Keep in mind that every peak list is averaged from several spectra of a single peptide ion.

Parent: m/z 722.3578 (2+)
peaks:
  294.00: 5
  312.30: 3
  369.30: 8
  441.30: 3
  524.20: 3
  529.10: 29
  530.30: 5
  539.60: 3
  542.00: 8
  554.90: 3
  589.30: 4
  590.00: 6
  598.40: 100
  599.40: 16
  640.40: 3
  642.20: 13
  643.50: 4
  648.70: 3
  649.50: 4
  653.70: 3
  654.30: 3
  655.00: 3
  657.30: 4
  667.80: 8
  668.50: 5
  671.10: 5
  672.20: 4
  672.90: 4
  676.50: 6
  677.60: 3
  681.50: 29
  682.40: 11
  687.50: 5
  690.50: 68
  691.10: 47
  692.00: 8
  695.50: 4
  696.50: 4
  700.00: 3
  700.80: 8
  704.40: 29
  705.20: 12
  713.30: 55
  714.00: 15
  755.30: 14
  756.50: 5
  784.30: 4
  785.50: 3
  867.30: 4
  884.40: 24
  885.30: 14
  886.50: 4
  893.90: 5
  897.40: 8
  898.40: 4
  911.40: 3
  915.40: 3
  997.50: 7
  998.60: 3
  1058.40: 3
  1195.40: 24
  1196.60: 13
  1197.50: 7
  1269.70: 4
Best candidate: M[Oxidation]TPTIELIC[Carbamidomethyl]GHR
Reliability: confident
Chemical formula: C60H102N18O19S2
Monoisotopic mass: 1442.7010 Da
Explained intensity: 45%
Bonds covered: 6 of 11
Species: Escherichia coli
Stretches of unproven order: M1-T2, P3-T4, C9-R12
Peak assignments:
529.10  y4
642.20  y5
755.30  y6
884.40  y7
997.50  y8
1195.40  y10
598.40  y10(2+)
915.40  b8
294.00  y2-H2O
867.30  y7-NH3
784.30  b7-H2O
897.40  b8-H2O
713.30  precursor-H2O(2+)
885.30  y7 13C
898.40  b8-H2O 13C
998.60  y8 13C
1196.60  y10 13C

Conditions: Organism: Escherichia coli. Spectra were acquired by CID fragmentation. Expect fragment mass errors of up to 0.5 m/z.